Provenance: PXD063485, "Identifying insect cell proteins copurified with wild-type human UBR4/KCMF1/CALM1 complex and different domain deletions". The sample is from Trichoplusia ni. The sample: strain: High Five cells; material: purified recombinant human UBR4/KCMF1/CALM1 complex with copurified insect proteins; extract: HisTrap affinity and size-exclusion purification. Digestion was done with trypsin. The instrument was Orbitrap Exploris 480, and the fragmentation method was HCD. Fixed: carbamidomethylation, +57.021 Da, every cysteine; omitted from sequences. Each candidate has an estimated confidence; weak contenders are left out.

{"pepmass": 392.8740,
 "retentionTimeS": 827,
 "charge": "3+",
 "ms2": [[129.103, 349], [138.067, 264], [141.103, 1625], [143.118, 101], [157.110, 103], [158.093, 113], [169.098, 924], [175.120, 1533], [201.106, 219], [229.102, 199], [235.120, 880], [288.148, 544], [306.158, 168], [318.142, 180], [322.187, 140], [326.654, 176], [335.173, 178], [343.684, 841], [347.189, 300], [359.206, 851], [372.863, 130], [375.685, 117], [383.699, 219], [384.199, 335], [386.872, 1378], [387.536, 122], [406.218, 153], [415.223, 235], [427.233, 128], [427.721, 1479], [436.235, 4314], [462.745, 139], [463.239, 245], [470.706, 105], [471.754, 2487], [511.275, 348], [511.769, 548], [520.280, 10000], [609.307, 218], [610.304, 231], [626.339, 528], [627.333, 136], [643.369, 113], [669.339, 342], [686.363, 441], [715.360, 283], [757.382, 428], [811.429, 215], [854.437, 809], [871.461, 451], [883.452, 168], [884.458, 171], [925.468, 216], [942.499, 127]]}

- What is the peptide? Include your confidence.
  HPAPMQRPSR
Probability correct: 0.99

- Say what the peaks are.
  175.120 = y1, 359.206 = y3, 643.369 = y5, 322.187 = y5^2, 871.461 = y7, 436.235 = y7^2, 942.499 = y8, 471.754 = y8^2, 520.280 = y9^2, 347.189 = y9^3, 235.120 = b2, 306.158 = b3, 157.110 = y1-H2O, 158.093 = y1-NH3, 626.339 = y5-NH3, 757.382 = y6-NH3, 854.437 = y7-NH3, 427.233 = y7-H2O^2, 427.721 = y7-NH3^2, 925.468 = y8-NH3, 462.745 = y8-H2O^2, 463.239 = y8-NH3^2, 511.275 = y9-H2O^2, 511.769 = y9-NH3^2, 288.148 = b3-H2O, 386.872 = precursor-H2O^3, 141.103 = PA-CO internal, 169.098 = PA internal, 201.106 = PM-CO internal, 229.102 = PM internal